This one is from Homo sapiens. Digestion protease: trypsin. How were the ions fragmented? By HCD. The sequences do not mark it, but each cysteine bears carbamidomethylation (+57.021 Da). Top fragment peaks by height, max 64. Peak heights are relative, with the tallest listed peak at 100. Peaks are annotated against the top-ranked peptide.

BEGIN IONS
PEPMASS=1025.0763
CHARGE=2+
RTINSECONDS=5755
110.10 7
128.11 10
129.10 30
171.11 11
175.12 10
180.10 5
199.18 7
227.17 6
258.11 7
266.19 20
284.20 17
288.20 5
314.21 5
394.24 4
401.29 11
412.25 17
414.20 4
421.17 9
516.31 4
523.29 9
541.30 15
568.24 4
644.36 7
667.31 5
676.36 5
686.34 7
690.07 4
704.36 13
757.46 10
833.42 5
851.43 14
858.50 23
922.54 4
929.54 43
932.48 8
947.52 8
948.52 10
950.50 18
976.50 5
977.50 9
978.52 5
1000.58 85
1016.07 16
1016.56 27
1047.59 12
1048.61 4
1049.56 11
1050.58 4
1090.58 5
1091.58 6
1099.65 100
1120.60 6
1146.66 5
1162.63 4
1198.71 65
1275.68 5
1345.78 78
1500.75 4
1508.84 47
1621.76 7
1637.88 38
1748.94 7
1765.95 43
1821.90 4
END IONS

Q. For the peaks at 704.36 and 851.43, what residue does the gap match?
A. The peaks are 147.07 apart, matching phenylalanine (F) with residue mass 147.07.

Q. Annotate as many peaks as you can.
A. {"y(1)": 175.12, "y(2)": 288.20, "y(3)": 401.29, "y(4)": 516.31, "y(5)": 644.36, "y(6)": 757.46, "y(7)": 858.50, "y(8)": 929.54, "y(9)": 1000.58, "y(10)": 1099.65, "y(11)": 1198.71, "y(12)": 1345.78, "y(13)": 1508.84, "y(14)": 1637.88, "y(15)": 1765.95, "y(16)++": 947.52, "b(2)": 284.20, "b(3)": 412.25, "b(4)": 541.30, "b(5)": 704.36, "b(6)": 851.43, "b(7)": 950.50, "b(8)": 1049.56, "b(9)": 1120.60, "b(2)-H2O": 266.19, "b(3)-H2O": 394.24, "b(4)-H2O": 523.29, "b(5)-H2O": 686.34, "b(6)-H2O": 833.42, "b(7)-H2O": 932.48, "a(1)": 128.11, "a(5)": 676.36, "prec-H2O++": 1016.07, "prec-NH3++": 1016.56, "int VA": 171.11, "int II-CO": 199.18, "int II": 227.17, "int QE": 258.11, "int QEY": 421.17, "int QEYF": 568.24}

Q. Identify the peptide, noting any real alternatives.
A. [+42.0106]-LKQEYFVVAATLQDIIR
ID confidence: 0.99
Also possible: none found

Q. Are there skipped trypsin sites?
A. Cleavage did not occur after K2; the total is 1.

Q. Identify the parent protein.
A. Glycogen phosphorylase, brain form (PYGB, P11216), residues 294 to 310; the same sequence is also encoded elsewhere (other genes: 2).

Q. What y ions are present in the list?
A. y1, y2, y3, y4, y5, y6, y7, y8, y9, y10, y11, y12, y13, y14, y15 and y16.

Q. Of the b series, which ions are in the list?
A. b2, b3, b4, b5, b6, b7, b8 and b9.